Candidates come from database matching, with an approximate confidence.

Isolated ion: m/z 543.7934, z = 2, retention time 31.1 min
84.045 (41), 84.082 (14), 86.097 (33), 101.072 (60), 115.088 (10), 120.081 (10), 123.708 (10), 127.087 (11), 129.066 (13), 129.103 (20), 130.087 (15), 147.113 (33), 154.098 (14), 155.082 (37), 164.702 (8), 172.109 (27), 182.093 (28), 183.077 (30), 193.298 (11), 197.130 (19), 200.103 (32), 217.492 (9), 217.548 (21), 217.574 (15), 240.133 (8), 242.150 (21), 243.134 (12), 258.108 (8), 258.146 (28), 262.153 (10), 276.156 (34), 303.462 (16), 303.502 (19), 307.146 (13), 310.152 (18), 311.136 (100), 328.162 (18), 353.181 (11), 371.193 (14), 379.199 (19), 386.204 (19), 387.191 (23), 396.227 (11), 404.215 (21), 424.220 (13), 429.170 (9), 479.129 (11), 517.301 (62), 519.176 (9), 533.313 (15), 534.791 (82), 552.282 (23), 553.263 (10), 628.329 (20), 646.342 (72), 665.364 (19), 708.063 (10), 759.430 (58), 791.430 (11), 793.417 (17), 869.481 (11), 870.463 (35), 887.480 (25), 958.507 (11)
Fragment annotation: 147.113 [y1 +K], 276.156 [y2 +E], 404.215 [y3 +Q], 517.301 [y4 +L], 646.342 [y5 +E], 759.430 [y6 +L], 887.480 [y7 +Q], 200.103 [b2 +QA], 328.162 [b3 +Q], 129.103 [y1-18], 130.087 [y1-17], 258.146 [y2-18], 386.204 [y3-18], 387.191 [y3-17], 628.329 [y5-18], 869.481 [y7-18], 870.463 [y7-17], 182.093 [b2-18], 183.077 [b2-17], 310.152 [b3-18], 311.136 [b3-17], 424.220 [b4-17], 552.282 [b5-18], 553.263 [b5-17], 665.364 [b6-18], 793.417 [b7-18], 101.072 [a1], 172.109 [a2], 534.791 [precursor-18(2+)], 242.150 [internal-QL], 243.134 [internal-LE], 258.108 [internal-QE], 353.181 [internal-QLE-18], 371.193 [internal-QLE], 84.045 [Imm-E-18], 84.082 [Imm-K-17], 86.097 [Imm-L/I]
Call: QAQLELQEK
Match probability: 0.99
Molecular formula: C46H79N13O17 | Monoisotopic mass: 1085.5717 Da | Precursor error: +0.5 ppm | Explained intensity: 75% | Backbone bonds with an ion: 7 of 8 | Protein match: Drosophila dodeca-satellite protein 1 (Dp1, Q9U982) | Taxon: Drosophila melanogaster | Observed mass: 1085.572 Da

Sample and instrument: The sample analysed here came from Drosophila melanogaster. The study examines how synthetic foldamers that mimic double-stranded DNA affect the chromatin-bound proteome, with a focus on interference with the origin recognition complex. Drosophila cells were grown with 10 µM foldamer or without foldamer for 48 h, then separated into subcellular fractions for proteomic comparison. Sample details: material: cultured cells; medium: Schneider's Drosophila medium; time: 48 h. The peptides result from digestion with trypsin. The measurements used Q Exactive HF as the mass spectrometer and HCD for fragmentation.